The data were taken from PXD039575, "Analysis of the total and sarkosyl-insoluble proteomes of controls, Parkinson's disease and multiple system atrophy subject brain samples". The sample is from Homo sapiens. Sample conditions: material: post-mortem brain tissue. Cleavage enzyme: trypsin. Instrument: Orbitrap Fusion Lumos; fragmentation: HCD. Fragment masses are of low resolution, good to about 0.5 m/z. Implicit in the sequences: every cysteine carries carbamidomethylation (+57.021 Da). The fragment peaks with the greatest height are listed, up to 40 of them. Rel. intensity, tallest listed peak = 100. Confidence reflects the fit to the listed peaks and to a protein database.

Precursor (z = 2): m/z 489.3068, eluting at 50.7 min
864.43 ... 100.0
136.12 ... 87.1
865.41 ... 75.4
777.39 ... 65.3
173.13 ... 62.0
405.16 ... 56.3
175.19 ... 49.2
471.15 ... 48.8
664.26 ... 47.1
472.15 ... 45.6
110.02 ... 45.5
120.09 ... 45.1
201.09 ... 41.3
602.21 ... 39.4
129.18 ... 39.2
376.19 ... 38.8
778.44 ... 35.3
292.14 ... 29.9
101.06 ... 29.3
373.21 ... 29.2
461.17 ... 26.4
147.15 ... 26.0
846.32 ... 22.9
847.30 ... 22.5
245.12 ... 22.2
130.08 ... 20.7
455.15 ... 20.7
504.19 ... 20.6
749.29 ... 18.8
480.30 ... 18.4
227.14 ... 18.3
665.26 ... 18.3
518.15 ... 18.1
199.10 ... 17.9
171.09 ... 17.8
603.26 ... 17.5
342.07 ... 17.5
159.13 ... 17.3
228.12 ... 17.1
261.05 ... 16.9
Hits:
* ISIYQIIK	high, 99%
PTMs: none | Mass error: +3.4 ppm | Intensity explained: 38% | Backbone bonds with an ion: 5 of 7 | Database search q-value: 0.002 | Source protein: Bone morphogenetic protein 5 (BMP5, P22003) | Organism: Homo sapiens | Residues the ladder does not order: Y4-Q5
Peak annotations: immonium Y = 136.12 | y(1) = 147.15 | a(2) = 173.13 | b(2) = 201.09 | y(3) = 373.21 | parent-18(2+) = 480.30 | y(5) = 664.26 | y(5) iso1 = 665.26 | y(6) = 777.39 | y(6) iso1 = 778.44 | y(7) = 864.43